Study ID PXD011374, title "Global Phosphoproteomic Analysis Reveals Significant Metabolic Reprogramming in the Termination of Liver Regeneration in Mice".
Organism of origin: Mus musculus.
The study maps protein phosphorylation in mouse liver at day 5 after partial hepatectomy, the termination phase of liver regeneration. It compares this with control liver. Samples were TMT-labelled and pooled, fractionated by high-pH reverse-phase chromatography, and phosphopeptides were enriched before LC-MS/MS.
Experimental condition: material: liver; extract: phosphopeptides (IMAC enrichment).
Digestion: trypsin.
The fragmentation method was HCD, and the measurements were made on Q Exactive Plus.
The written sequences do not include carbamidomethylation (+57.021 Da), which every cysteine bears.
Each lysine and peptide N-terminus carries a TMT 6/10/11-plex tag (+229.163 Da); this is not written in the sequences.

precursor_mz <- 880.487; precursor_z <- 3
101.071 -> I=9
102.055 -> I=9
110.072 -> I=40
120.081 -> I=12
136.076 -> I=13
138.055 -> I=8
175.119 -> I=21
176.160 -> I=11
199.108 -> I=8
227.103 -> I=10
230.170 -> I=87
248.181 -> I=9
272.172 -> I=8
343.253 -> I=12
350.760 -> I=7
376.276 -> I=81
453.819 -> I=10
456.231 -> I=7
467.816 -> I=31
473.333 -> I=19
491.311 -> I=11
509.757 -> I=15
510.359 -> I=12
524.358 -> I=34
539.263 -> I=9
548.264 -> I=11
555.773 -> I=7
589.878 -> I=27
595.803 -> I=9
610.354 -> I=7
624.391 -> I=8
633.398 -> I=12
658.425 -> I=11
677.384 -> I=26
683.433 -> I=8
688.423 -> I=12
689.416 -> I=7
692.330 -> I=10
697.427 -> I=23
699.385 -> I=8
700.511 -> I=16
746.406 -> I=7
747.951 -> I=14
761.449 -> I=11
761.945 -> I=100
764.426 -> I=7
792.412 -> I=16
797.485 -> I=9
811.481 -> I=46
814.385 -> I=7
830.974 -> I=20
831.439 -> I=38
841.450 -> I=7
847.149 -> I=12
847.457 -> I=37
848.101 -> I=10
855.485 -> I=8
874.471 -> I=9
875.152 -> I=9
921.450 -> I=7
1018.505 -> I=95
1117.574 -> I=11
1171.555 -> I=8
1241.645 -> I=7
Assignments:
101.071	Q immonium
102.055	E immonium
110.072	H immonium
199.108	int(PE-CO)
227.103	int(PE)
230.170	tag ion
343.253	b1
350.760	b2++
376.276	y1
467.816	b4++
509.757	y6++
524.358	b5++
589.878	b6++
624.391	b7-H2O++
633.398	b7++
677.384	y3
688.423	b8-H2O++
697.427	b8++
700.511	b2
761.945	b9++
792.412	y4
811.481	b10++
921.450	y5
1018.505	y6
1117.574	y7
Leading candidate: IKPHLMSQEVPEDWDK (0.99)
Explained intensity: 62% | Backbone bonds with an ion: 13 of 15 | Protein match: Protein disulfide-isomerase (P4hb, P09103) | Location: 353-368 | Protein's organism: Mus musculus | Measured neutral mass: 2638.439 Da | Residues the ladder does not order: P3-H4, W14-D15